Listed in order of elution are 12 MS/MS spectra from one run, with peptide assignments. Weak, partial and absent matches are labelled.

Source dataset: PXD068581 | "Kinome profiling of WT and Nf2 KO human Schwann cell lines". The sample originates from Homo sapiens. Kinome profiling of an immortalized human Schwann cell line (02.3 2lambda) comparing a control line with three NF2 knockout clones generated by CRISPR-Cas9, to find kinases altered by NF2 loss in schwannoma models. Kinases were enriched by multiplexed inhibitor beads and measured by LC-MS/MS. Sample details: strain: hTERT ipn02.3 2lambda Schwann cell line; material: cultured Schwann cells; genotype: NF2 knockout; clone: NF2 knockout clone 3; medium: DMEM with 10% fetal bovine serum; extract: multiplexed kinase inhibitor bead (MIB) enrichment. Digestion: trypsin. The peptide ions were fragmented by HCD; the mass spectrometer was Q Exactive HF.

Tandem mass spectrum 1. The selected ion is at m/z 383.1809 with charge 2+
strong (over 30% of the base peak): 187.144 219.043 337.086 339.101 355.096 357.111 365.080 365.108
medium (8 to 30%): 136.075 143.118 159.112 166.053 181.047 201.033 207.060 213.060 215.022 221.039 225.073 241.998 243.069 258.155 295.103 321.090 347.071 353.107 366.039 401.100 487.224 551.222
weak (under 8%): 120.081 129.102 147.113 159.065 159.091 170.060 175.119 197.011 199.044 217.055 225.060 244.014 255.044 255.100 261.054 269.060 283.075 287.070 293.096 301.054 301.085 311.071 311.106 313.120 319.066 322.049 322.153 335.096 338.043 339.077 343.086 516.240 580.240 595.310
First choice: TLGDGM(+15.99)R 30%; else other 70%
Neutral mass: 764.347 Da
Peak assignments: y1+ = 175.119 | a2+ = 187.144 | y2-CH4SO+ = 258.155 | y2+ = 322.153 | y5-CH4SO+ = 487.224 | y5+ = 551.222

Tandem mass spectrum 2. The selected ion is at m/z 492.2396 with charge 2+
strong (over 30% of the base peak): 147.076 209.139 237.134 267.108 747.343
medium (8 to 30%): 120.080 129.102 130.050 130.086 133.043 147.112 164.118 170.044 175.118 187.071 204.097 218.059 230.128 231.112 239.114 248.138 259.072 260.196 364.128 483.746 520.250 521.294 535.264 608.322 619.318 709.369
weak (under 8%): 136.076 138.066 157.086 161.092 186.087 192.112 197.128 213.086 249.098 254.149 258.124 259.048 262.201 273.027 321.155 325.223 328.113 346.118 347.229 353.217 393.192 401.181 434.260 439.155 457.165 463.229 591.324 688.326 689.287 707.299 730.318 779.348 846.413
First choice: HVPDLSC(+57.02)R 95%
Molecular formula: C40H66N14O13S; From protein: Serine/threonine-protein kinase Nek9 (NEK9, Q8TD19); Neutral mass: 982.465 Da; Cleavage: one end was not made by the enzyme; Order not shown by the fragments: P3-D4, L5-C7
Peak assignments: imm C(cam) = 133.043 | y1+ = 175.118 | a2+ = 209.139 | b2+ = 237.134 | y4+ = 535.264 | y6-NH3+ = 730.318 | y6+ = 747.343 | y7+ = 846.413

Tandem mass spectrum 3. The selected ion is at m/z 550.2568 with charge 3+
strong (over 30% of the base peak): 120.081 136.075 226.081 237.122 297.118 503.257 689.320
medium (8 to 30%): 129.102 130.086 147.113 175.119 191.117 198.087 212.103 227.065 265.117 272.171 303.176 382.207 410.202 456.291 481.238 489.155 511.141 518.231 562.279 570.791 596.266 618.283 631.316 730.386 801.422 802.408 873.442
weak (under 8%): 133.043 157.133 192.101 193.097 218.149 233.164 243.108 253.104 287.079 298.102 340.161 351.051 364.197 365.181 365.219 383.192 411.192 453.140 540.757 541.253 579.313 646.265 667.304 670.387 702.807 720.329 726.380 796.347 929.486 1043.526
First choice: TYEDPNQAVHEFAK 99%
Molecular formula: C73H105N19O25; From protein: Ephrin type-A receptor 5 (EPHA5, P54756); Neutral mass: 1647.749 Da; Cleavage: one end was not made by the enzyme; Order not shown by the fragments: T1-Y2, E3-D4, H10-E11
Peak assignments: imm F = 120.081 | y1-H2O+ = 129.102 | y1-NH3+ = 130.086 | imm Y = 136.075 | y1+ = 147.113 | y2+ = 218.149 | a2+ = 237.122 | b2+ = 265.117 | internal-PNQ = 340.161 | y3+ = 365.219 | y10-NH3++ = 562.279 | y10++ = 570.791 | y5+ = 631.316 | y6+ = 730.386 | y7+ = 801.422 | y8+ = 929.486 | y9+ = 1043.526

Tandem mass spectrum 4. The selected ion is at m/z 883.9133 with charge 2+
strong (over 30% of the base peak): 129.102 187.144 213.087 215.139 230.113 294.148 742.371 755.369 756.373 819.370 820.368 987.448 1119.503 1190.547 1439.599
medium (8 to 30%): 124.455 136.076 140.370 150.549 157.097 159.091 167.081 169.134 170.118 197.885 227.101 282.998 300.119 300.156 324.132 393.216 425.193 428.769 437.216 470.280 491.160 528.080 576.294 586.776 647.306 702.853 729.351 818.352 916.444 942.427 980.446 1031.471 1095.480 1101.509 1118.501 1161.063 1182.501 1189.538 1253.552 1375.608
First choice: TLIGEASDGGTM(+15.99)ENLSR 90%
Molecular formula: C70H119N21O30S; From protein: Beclin-1 (BECN1, Q14457); Neutral mass: 1765.812 Da; Cleavage: one end was not made by the enzyme; Order not shown by the fragments: T1-L2, G4-E5, G9-R17
Peak assignments: a2+ = 187.144 | b2+ = 215.139 | internal-IGE = 300.156 | y9-CH4SO+ = 916.444 | y9+ = 980.446 | y10-CH4SO+ = 1031.471 | y10+ = 1095.480 | y11-CH4SO+ = 1118.501 | y11+ = 1182.501 | y12-CH4SO+ = 1189.538 | y12-CH4SO+ 13C = 1190.547 | y12+ = 1253.552 | y14-CH4SO+ = 1375.608 | y14+ = 1439.599

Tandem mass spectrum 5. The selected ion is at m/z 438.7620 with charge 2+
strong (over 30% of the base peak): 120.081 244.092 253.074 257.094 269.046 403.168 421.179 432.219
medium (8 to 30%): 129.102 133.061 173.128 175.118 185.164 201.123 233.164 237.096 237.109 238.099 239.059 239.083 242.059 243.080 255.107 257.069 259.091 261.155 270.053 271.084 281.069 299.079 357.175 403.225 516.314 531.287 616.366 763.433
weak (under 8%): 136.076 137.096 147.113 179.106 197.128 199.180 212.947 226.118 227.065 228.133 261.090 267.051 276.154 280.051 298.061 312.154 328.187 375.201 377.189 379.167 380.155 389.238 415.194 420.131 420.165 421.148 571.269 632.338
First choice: LFGGIIEK 80%; else other 20%
Neutral mass: 875.509 Da
Peak assignments: imm F = 120.081 | y1-H2O+ = 129.102 | y1+ = 147.113 | a2+ = 233.164 | b2+ = 261.155 | y2+ = 276.154 | b4+ = 375.201 | y3+ = 389.238 | y6+ = 616.366 | y7+ = 763.433

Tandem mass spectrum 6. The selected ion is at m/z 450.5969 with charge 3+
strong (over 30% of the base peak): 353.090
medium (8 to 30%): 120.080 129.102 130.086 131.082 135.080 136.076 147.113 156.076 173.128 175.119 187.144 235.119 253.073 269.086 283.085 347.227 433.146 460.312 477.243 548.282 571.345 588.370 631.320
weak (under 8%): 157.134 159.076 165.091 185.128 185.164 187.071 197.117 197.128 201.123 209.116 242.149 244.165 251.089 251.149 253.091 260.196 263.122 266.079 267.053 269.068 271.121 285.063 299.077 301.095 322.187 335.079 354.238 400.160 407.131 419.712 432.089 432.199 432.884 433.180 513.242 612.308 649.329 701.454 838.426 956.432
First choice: PHLEATLQLSLK 99%
Molecular formula: C61H104N16O18; From protein: Importin-5 (IPO5, O00410); Neutral mass: 1348.769 Da; Order not shown by the fragments: P1-H2, L3-E4
Peak assignments: y1-H2O+ = 129.102 | y1-NH3+ = 130.086 | y1+ = 147.113 | b2+ = 235.119 | y2+ = 260.196 | y3+ = 347.227 | y4+ = 460.312 | b4+ = 477.243 | b5+ = 548.282 | y5-NH3+ = 571.345 | y5+ = 588.370 | b6-H2O+ = 631.320 | b6+ = 649.329 | y6+ = 701.454

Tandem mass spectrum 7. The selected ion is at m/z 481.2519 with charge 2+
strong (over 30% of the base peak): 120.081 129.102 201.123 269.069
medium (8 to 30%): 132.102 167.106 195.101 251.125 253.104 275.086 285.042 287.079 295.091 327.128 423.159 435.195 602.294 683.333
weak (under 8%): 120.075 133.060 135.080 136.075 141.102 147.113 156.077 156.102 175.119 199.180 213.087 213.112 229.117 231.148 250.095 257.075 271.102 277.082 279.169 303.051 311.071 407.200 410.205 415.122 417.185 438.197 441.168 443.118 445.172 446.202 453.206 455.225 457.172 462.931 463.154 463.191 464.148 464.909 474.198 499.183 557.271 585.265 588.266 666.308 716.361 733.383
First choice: not identified
Neutral mass: 960.489 Da

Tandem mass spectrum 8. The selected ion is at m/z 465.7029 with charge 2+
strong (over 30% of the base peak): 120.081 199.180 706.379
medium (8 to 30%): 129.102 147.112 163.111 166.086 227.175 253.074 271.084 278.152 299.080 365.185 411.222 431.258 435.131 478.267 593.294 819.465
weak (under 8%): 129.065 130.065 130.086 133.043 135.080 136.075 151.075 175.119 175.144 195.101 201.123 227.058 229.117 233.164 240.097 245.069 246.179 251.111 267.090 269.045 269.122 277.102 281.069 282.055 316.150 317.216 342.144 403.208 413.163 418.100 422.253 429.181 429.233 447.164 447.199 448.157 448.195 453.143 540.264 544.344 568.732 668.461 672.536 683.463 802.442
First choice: no confident match
Neutral mass: 929.391 Da

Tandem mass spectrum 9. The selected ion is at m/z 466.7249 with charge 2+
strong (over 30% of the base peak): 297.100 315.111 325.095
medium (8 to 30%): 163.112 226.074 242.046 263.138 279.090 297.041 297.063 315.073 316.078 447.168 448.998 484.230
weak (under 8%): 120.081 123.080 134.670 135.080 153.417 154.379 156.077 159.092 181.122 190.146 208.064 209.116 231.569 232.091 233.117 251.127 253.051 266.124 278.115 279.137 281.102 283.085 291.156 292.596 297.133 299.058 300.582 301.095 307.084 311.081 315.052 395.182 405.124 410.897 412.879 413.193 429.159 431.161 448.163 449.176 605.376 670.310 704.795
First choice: HQFAWPF 50%; else other 50%
Neutral mass: 931.435 Da
Peak assignments: imm F = 120.081 | imm W = 159.092 | y2+ = 263.138 | b2+ = 266.124 | b3-H2O+ = 395.182 | b3+ = 413.193 | b4+ = 484.230 | b5+ = 670.310

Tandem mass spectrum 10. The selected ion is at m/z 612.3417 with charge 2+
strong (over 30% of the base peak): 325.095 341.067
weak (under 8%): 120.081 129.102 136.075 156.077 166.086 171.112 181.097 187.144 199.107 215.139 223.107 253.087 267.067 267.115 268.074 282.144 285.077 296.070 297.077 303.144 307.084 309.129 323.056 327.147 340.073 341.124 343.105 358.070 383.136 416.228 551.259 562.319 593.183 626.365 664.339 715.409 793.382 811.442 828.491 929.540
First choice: TPTIANPILHF 90%
Molecular formula: C58H90N14O15; From protein: General transcription and DNA repair factor IIH helicase subunit XPD (ERCC2, P18074); Neutral mass: 1222.669 Da; Cleavage: one end was not made by the enzyme; Order not shown by the fragments: T1-P2, T3-I4, A5-N6, P7-I8
Peak assignments: imm F = 120.081 | y1+ = 166.086 | a2+ = 171.112 | b2-H2O+ = 181.097 | b2+ = 199.107 | b3-H2O+ = 282.144 | y2+ = 303.144 | y3+ = 416.228 | y5+ = 626.365 | y7+ = 811.442

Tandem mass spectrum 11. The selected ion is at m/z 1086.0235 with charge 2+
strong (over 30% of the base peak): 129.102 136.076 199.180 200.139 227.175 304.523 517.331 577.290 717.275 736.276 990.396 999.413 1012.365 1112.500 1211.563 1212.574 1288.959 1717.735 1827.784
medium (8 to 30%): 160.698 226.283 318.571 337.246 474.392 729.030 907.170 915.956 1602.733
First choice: ILLNDGGNYVLC(+57.02)DFGSATNK 90%
Molecular formula: C94H147N25O32S; From protein: BMP-2-inducible protein kinase (BMP2K, Q9NSY1); Neutral mass: 2170.032 Da; Cleavage: one end was not made by the enzyme; Order not shown by the fragments: L3-N4, D5-Y9, C12-F14, G15-K20
Peak assignments: y1-H2O+ = 129.102 | imm Y = 136.076 | a2+ = 199.180 | b2+ = 227.175 | y6+ = 577.290 | y9+ = 999.413 | y10+ = 1112.500 | y11+ = 1211.563 | y11+ 13C = 1212.574 | y16+ = 1717.735

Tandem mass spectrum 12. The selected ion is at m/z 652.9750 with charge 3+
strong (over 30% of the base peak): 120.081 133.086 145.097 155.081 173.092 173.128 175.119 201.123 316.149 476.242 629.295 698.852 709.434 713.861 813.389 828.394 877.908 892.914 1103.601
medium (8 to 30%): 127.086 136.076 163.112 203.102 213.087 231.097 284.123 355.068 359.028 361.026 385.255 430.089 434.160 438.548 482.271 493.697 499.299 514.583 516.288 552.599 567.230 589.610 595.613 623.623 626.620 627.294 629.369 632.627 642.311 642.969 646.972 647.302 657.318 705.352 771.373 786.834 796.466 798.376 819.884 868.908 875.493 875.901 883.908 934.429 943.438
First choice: no peptide assigned
Neutral mass: 1955.903 Da